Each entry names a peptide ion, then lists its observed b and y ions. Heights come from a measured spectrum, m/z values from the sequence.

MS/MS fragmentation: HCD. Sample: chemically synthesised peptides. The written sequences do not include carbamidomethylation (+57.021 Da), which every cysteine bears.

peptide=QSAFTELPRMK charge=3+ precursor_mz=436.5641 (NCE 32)
• 147.113 9.0 (y1)
• 216.098 3.0 (b2)
• 266.157 8.0 (y4 2+)
• 278.153 2.0 (y2)
• 287.135 1.0 (b3)
• 322.699 8.0 (y5 2+)
• 387.221 3.0 (y6 2+)
• 437.744 13.0 (y7 2+)
• 511.279 8.0 (y8 2+)
• 531.307 100.0 (y4)
• 546.797 2.0 (y9 2+)
• 644.391 33.0 (y5)
• 773.434 21.0 (y6)
• 874.482 16.0 (y7)
• 1021.550 1.0 (y8)

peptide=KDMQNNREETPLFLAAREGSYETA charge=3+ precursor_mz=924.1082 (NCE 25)
• 191.103 41.7 (y2)
• 573.254 8.3 (b9 2+)
• 623.778 25.0 (b10 2+)
• 728.846 41.7 (b12 2+)
• 802.380 41.7 (b13 2+)
• 858.922 33.3 (b14 2+)
• 894.441 100.0 (b15 2+)
• 912.406 16.7 (y8)
• 983.443 16.7 (y9)
• 1054.480 25.0 (y10)
• 1167.564 16.7 (y11)
• 1226.090 16.7 (b21 2+)
• 1290.611 25.0 (b22 2+)

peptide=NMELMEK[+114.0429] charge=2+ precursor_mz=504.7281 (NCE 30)
• 246.091 59.0 (b2)
• 261.156 100.0 (y1)
• 375.133 50.0 (b3)
• 390.198 41.0 (y2)
• 488.217 14.0 (b4)
• 521.239 49.0 (y3)
• 619.258 2.0 (b5)
• 634.323 28.0 (y4)
• 763.365 28.0 (y5)